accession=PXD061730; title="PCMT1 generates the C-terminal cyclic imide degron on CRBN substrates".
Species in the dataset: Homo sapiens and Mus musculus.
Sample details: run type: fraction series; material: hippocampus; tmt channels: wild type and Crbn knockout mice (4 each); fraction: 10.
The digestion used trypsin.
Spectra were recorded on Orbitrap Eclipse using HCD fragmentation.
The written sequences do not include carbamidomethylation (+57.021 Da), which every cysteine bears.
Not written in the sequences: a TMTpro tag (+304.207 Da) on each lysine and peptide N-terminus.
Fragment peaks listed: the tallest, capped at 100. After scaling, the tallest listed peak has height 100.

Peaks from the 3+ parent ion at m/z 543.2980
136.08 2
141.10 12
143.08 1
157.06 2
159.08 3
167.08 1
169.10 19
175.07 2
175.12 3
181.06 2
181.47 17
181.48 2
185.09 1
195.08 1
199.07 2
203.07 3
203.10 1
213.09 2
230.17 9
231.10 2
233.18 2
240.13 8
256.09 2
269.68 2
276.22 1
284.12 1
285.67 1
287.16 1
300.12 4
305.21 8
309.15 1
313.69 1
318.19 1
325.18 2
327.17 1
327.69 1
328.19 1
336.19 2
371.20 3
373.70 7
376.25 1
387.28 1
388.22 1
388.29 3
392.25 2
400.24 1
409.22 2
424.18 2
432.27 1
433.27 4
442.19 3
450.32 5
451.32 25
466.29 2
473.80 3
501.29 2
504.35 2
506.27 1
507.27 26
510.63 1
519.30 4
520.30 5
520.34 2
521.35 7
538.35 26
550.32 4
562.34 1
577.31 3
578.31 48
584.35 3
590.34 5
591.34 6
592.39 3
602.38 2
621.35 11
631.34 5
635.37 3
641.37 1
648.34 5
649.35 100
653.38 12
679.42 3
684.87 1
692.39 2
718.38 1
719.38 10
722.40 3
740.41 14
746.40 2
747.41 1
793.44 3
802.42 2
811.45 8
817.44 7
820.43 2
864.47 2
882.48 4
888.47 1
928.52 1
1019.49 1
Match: SDAAPAASDSK (0.99)
Molecular formula: C56[13C]14H116N14[15N]4O25
Theoretical neutral mass: 1626.8710 Da
Error: +0.7 ppm
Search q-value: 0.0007
Protein match: Brain acid soluble protein 1 (Basp1, Q91XV3)
Organism: Mus musculus
Peak annotations: {"y1": 451.32, "y2": 538.35, "y2²⁺": 269.68, "y3": 653.38, "y4": 740.41, "y5": 811.45, "y6": 882.48, "b1": 392.25, "b2": 507.27, "b3": 578.31, "b4": 649.35, "b5": 746.40, "b6": 817.44, "b7": 888.47, "y2-H2O": 520.34, "y3-H2O": 635.37, "y3-H2O²⁺": 318.19, "y4-H2O": 722.40, "y5-H2O": 793.44, "y6-H2O": 864.47, "b4-H2O": 631.34, "a3": 550.32, "a4": 621.35, "int(AP-CO)": 141.10, "int(AA)": 143.08, "int(AS)": 159.08, "int(AP)": 169.10, "int(SD-CO)": 175.07, "int(SD)": 203.07, "int(AAP)": 240.13, "int(PAAS)": 327.17, "int(PAASD)": 442.19, "cleaved tag": 305.21}